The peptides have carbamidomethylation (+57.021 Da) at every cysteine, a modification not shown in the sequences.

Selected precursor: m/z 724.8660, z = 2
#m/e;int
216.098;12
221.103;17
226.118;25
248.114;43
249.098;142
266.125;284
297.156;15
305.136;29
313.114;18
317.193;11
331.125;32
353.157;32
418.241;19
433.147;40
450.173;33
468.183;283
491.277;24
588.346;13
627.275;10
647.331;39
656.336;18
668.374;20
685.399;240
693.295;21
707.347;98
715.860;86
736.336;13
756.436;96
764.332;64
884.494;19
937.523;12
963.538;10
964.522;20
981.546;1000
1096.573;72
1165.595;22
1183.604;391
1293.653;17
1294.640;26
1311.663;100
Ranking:
* HQSDPQAPGLTAAR, 0.99
PTMs: none | Formula: C60H97N21O21 | Error: +0.5 ppm | Intensity explained: 94% | Backbone bonds with an ion: 10 of 13 | Organism: Chaetomium thermophilum | Observed mass: 1447.717 Da
Peak labels: y3 317.193, y4 418.241, y6 588.346, y7 685.399, y8 756.436, y9 884.494, y10 981.546, y10²⁺ 491.277, y11 1096.573, y12 1183.604, y13 1311.663, y13²⁺ 656.336, b2 266.125, b3 353.157, b4 468.183, b6 693.295, b7 764.332, y7-NH3 668.374, y10-H2O 963.538, y10-NH3 964.522, y12-H2O 1165.595, y13-H2O 1293.653, y13-NH3 1294.640, y13-H2O²⁺ 647.331, b2-H2O 248.114, b2-NH3 249.098, b4-H2O 450.173, a7 736.336, precursor-H2O²⁺ 715.860, internal QS 216.098, internal PQ 226.118, internal PQA 297.156, internal QSD-H2O 313.114, internal QSD 331.125

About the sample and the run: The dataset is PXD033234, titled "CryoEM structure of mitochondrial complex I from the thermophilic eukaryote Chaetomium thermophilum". The sample was prepared from Thermochaetoides thermophila. Purified complex I reduced with TCEP, alkylated with IAA, digested on S-Trap, C18 desalted; nanoLC on 50 cm C18 column, 45 min gradient, Orbitrap Fusion Lumos data-dependent HCD. Sample conditions: material: purified mitochondrial complex I. Proteolysis was carried out with trypsin. Acquired on Orbitrap Fusion Lumos with HCD.